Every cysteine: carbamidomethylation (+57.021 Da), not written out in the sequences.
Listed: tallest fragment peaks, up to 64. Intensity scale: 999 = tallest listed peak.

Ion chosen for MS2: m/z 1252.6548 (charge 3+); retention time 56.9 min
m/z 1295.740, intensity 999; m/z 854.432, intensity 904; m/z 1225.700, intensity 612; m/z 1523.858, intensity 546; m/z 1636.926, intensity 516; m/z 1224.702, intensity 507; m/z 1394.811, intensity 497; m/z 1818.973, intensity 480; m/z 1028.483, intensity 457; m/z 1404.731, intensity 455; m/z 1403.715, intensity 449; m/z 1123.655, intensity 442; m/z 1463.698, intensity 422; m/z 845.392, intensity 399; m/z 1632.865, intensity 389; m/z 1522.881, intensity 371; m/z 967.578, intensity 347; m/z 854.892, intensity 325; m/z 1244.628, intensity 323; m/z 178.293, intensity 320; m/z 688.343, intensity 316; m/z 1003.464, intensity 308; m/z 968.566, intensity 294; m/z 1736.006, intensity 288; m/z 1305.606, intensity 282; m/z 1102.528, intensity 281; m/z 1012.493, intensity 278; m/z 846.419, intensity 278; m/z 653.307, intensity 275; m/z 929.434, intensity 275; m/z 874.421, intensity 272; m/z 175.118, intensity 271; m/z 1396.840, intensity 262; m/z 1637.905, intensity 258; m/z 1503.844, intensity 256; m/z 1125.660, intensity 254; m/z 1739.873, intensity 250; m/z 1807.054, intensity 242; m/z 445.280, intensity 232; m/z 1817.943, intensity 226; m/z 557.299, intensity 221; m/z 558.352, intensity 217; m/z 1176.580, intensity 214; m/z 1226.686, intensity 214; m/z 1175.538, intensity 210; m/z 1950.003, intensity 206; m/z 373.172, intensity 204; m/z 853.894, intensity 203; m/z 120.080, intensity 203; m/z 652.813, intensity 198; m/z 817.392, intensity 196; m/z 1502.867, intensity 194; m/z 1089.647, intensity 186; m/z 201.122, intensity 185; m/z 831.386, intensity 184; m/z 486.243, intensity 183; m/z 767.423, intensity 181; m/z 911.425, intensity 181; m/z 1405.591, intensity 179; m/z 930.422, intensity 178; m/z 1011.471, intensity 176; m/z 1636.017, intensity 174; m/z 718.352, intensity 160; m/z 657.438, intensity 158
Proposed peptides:
1. DLQEDKEAVFEVSDTMIAVLQVATGVISTLQIHR	strong
Calculated mass: 3754.9451 Da
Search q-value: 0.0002
Source protein: Argininosuccinate lyase (Asl, Q91YI0)
Residues the ladder does not order: D1-A8, V12-T15, M16-A18, V19-L20, G25-V26, I27-H33
Assignments:
mz,ion
1295.74,y12
1225.70,y11 13C
1224.70,y11
1394.81,y13
1028.48,b9
1123.66,y10
845.39,b15-NH3++
1522.88,y14
967.58,y8
929.43,b8
175.12,y1
1226.69,y23++
1175.54,b10
373.17,EDK internal
853.89,b15++
120.08,imm(F)
652.81,b11++
201.12,a2
911.43,b8-H2O
1011.47,b18++

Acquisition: Organism(s): Mus musculus. Conditions of this sample: material: liver; extract: carbamyl-lysine peptide immunoenrichment. Digest: trypsin. Instrument: Orbitrap Fusion Lumos, HCD.